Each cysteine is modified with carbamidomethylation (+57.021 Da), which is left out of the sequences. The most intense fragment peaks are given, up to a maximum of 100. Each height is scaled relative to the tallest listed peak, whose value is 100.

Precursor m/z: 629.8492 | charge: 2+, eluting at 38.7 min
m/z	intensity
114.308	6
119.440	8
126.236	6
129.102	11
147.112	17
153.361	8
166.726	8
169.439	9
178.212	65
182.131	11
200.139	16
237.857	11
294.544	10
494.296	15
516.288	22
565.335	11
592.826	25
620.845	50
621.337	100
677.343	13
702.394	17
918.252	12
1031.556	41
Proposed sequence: QVSK[+114.0429]HAFSLK (very high)
Bond coverage: 5 of 9
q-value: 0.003
Precursor neutral mass: 1257.684 Da
Labelled peaks: y1-H2O = 129.102, y1 = 147.112, a2 = 200.139, y4 = 494.296, y8++ = 516.288, y5 = 565.335, precursor-H2O++ = 620.845, precursor-NH3++ = 621.337, b5-NH3 = 677.343, y6 = 702.394, y8 = 1031.556

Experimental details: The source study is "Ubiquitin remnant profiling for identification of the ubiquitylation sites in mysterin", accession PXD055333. Organism(s): Homo sapiens. Conditions of this sample: strain: HEK293T; material: cells; genotype: mysterin RING finger mutant (H4014N) overexpression; extract: K-ε-GG ubiquitin remnant peptide enrichment. Enzyme used for proteolysis: trypsin. Measured on Orbitrap Fusion Lumos (HCD).